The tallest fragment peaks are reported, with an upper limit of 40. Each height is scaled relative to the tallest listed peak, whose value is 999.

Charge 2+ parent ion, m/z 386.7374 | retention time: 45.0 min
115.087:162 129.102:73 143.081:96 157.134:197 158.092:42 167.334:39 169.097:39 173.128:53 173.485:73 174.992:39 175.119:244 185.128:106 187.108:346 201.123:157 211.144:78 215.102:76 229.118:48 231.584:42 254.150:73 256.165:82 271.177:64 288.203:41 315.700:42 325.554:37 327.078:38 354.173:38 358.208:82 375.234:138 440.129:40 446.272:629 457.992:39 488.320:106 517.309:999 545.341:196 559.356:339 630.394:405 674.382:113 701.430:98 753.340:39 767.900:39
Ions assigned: {"y1": 175.119, "y2": 288.203, "y3": 375.234, "y4": 446.272, "y5": 517.309, "y6": 630.394, "y6 2+": 315.700, "y7": 701.430, "b2": 143.081, "b3": 256.165, "y1-NH3": 158.092, "y2-NH3": 271.177, "y3-NH3": 358.208, "a2": 115.087, "AL-CO internal": 157.134, "SL-CO internal": 173.128, "AL internal": 185.128, "SL internal": 201.123}
Proposed sequence: AALAASLR - about even, 50%; else AAIAASLR - about even, 50%
Measured neutral mass: 771.460 Da

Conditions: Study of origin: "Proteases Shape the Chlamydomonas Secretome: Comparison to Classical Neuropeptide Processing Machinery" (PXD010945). Sample source (organism): Chlamydomonas reinhardtii. Conditions of this sample: material: soluble secretome of mating gametes; extract: SDS-PAGE gel slice, tryptic digest. The protein sample was treated with trypsin for digestion. Measurements were performed with Orbitrap Fusion as the instrument.